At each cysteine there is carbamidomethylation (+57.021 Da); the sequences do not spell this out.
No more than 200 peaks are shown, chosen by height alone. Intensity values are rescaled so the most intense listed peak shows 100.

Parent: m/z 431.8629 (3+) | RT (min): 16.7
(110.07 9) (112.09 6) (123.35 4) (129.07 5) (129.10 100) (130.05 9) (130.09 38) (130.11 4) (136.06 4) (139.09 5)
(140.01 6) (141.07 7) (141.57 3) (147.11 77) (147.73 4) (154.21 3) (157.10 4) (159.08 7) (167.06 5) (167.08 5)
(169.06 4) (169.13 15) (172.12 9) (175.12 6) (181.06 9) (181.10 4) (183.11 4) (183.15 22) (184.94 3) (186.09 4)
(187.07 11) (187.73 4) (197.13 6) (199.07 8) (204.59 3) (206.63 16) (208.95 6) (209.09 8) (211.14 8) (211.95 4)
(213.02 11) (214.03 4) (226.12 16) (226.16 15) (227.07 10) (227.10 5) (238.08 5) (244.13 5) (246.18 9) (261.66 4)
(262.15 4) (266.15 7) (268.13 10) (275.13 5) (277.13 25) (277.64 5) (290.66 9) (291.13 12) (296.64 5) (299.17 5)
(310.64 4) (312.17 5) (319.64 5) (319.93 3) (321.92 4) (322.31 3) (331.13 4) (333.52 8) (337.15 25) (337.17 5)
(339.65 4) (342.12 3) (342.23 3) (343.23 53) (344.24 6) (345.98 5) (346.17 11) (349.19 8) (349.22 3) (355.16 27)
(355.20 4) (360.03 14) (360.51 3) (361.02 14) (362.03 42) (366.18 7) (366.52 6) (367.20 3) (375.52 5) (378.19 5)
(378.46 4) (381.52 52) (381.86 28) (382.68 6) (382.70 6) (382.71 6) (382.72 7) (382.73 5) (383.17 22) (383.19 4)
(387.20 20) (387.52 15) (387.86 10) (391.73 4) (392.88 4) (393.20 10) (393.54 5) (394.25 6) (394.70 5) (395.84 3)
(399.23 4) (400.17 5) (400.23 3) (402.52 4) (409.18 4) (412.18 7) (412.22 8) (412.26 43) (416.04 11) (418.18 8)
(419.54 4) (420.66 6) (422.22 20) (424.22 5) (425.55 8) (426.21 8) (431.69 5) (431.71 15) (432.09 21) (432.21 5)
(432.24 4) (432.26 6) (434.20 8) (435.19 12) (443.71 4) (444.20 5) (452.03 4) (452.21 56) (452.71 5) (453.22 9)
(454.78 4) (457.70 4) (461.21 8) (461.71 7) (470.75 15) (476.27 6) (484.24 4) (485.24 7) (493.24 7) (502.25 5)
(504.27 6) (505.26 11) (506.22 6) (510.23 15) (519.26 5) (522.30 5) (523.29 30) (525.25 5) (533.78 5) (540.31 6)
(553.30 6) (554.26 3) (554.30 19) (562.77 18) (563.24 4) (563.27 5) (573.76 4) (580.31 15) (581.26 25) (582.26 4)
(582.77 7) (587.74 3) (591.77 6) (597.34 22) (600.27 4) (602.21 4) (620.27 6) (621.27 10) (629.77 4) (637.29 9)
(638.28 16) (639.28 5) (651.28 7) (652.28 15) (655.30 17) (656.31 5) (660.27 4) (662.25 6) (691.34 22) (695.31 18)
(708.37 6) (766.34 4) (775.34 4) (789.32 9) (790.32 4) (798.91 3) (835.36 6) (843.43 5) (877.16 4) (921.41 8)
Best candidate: EDKPEGQS(+79.97)PVK (99%)
Modified residues: phosphorylation on S8 | Molecular formula: C51H85N14O23P | Explained intensity: 35% | Backbone bonds with an ion: 8 of 10 | Order not fixed by the main ion series: P4-E5, G6-Q7
Assignments: y1 147.11, y2 246.18, y3 343.23, y3^2 172.12, y4 510.23, y6 695.31, y8 921.41, y8^2 461.21, y9^2 525.25, y10^2 582.77, y1-18 129.10, y1-17 130.09, y4-98 412.26, y4-98^2 206.63, y5-98 540.31, y5-17 621.27, y6-98 597.34, y6-98^2 299.17, y6-17^2 339.65, y8-98^2 412.22, y9-98^2 476.27, y10-98^2 533.78, y10-18^2 573.76, b2-18 227.07, b3-18 355.16, b4-18 452.21, b4-17^2 227.10, b5-18 581.26, b5-18^2 291.13, b6-18 638.28, b6-18^2 319.64, b7-18 766.34, internal-KPE 355.20, internal-PEGQ 412.18, y1-18 iso1 130.11, y3 iso1 344.24, b4-18 iso1 453.22, y8^2 iso1 461.71, b5-18 iso1 582.26, b6-18 iso1 639.28

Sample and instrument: This sample is of Homo sapiens origin. Recorded for this sample: material: brain tissue, entorhinal cortex; clinical group: Alzheimer's disease (Braak stage III-IV); extract: Fe(III)-IMAC phosphopeptide enrichment. The protein sample was treated with trypsin for digestion. Tandem mass spectra were obtained on Q Exactive HF by means of HCD fragmentation.